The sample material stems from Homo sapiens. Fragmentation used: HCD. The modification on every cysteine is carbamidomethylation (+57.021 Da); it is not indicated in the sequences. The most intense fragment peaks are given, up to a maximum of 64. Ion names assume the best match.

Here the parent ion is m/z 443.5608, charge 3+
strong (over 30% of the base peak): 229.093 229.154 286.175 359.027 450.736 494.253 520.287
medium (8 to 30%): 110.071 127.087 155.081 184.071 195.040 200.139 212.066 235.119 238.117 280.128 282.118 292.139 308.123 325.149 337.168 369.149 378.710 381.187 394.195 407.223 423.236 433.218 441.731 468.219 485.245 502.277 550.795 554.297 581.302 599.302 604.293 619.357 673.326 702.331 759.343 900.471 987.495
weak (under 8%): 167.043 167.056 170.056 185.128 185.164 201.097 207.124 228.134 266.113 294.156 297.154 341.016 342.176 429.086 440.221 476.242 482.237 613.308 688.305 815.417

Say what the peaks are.
imm H at 110.071; internal GP-28 at 127.087; internal GP at 155.081; internal NI-28 at 200.139; a(2) at 201.097; internal PH-28 at 207.124; b(2)-17 at 212.066; internal NI at 228.134; b(2) at 229.093; y(2) at 229.154; internal PH at 235.119; internal SGH at 282.118; y(3) at 286.175; internal PHG at 292.139; internal GHV at 294.156; b(3)-17 at 325.149; b(3) at 342.176; internal SSGH at 369.149; y(7)(2+) at 378.710; internal SGHV at 381.187; y(8)(2+) at 407.223; y(4) at 423.236; y(9)-18(2+) at 441.731; y(9)(2+) at 450.736; y(10)-18(2+) at 485.245; y(10)(2+) at 494.253; y(5) at 520.287; y(11)(2+) at 550.795; y(6) at 619.357; y(9) at 900.471; y(10) at 987.495

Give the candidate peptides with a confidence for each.
NNISSGHVPHGPL [firm, 99%]

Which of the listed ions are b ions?
b2 and b3.

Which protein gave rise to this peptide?
Double-stranded RNA-binding protein Staufen homolog 1 (STAU1, O95793), residues 474 to 486.

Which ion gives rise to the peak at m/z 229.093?
It is b(2) at m/z 229.093: the first 2 residues (NN), charge 1+.

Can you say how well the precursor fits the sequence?
Taking 443.5617 as the calculated m/z, the error equals -2.0 ppm.